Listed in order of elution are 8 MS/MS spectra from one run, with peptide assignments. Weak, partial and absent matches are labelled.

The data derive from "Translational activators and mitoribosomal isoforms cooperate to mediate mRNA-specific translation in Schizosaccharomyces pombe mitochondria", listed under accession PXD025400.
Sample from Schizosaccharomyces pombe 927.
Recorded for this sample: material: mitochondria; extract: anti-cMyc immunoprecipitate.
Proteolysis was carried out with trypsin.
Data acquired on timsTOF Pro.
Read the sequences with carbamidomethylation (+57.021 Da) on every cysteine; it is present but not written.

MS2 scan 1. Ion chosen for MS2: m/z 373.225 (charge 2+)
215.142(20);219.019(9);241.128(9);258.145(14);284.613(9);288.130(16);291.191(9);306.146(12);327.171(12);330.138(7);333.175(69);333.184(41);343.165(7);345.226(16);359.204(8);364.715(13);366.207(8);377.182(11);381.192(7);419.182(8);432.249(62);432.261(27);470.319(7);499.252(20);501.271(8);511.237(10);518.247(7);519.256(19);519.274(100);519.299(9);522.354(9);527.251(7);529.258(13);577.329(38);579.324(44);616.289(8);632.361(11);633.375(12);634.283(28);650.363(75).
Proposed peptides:
#1 LISVGEK, strong, 85%
#2 another sequence or form, very weak, 15%
Peak annotations: y5 = 519.274, y3 = 333.175, y4 = 432.249, y2-H2O = 258.145, parent-NH3(2+) = 364.715, y6 = 632.361, y5-H2O = 501.271

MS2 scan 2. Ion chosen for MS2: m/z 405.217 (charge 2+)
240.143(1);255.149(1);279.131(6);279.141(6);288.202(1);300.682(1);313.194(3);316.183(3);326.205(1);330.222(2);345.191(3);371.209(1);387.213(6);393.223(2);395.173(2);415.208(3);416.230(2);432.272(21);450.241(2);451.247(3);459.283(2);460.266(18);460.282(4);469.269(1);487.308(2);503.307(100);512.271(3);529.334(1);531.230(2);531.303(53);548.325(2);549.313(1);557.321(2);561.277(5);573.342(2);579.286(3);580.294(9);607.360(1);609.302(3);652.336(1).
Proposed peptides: unidentified

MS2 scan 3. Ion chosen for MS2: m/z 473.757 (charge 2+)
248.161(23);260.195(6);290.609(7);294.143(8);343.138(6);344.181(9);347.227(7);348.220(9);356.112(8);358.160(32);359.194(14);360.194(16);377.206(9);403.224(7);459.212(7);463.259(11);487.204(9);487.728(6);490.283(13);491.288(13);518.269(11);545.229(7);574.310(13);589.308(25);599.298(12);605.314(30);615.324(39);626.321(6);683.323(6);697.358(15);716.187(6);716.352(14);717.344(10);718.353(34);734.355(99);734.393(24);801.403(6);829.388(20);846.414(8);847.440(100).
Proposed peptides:
#1 VLEDLETK, very strong, 99%
Peak annotations: y7 = 847.440, y6 = 734.355, internal LED = 358.160, y5 = 605.314, y2 = 248.161, y3-H2O = 359.194, y6-H2O = 716.352, y4 = 490.283, y3 = 377.206, internal LET = 344.181, internal EDLE = 487.204, internal DLET = 459.212

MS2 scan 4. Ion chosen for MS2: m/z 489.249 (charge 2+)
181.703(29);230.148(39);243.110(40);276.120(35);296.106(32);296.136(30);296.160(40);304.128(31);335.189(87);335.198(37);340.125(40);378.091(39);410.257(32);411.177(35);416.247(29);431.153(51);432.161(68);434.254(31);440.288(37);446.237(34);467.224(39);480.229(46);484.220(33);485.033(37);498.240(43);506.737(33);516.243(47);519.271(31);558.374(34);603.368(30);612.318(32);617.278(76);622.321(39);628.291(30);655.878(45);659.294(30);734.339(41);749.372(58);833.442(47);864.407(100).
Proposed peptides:
#1 IDEWVSTK, moderate, 75%
#2 another sequence or form, very weak, 25%
Peak annotations: y7 = 864.407, y3 = 335.189, y6 = 749.372, internal DEW = 431.153, y2-H2O = 230.148, y4 = 434.254, y4-H2O = 416.247

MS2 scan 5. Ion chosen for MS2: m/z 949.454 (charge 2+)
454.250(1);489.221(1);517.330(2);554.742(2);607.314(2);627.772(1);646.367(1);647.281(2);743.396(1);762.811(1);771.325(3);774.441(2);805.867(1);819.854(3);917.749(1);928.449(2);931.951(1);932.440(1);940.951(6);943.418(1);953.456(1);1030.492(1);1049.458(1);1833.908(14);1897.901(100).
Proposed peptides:
#1 EGNDLYREM(+15.99)QETGVIK, strong, 90%
Peak annotations: parent = 1897.901, parent-NH3(2+) = 940.951, b14(2+) = 819.854, y5 = 517.330, y7 = 774.441, y6 = 646.367, b8(2+) = 489.221

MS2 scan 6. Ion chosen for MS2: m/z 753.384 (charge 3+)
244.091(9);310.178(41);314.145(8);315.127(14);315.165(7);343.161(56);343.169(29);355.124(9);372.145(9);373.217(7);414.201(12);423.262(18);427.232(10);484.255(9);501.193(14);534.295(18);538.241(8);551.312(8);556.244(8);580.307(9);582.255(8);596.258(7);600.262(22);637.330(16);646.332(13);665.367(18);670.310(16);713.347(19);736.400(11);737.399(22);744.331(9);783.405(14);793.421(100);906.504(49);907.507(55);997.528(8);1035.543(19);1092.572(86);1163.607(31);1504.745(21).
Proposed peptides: no peptide assigned
Part of the spectrum fits: VDQAGELGANQIYK, charge 2, m/z 753.38; its peaks: y2 = 310.178, b3 = 343.161, b4 = 414.201, y3 = 423.262, b6 = 600.262, b7 = 713.347, y6 = 736.400, y7 = 793.421, y8 = 906.504, y9 = 1035.543, y10 = 1092.572, y11 = 1163.607

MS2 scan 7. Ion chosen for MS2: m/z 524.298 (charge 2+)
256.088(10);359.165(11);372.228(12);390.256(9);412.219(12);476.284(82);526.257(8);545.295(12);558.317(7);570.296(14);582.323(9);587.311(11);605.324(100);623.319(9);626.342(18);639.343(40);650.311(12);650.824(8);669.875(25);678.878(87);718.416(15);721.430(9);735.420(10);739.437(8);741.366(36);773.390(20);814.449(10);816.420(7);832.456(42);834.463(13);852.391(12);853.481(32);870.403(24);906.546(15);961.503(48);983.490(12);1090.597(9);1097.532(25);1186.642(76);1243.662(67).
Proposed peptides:
#1 SKNNESLKK, weak, 60%
#2 another sequence or form, weak, 40%
Peak annotations: y7 = 832.456, b7 = 773.390, y6 = 718.416, y7-H2O = 814.449

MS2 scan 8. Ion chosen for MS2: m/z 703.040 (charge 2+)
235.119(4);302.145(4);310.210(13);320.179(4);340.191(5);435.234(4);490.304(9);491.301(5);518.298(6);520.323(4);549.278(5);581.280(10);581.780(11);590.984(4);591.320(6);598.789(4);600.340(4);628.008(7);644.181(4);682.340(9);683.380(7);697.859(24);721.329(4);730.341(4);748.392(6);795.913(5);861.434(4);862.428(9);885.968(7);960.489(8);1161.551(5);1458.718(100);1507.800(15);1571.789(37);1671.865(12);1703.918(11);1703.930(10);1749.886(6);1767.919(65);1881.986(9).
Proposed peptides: not identified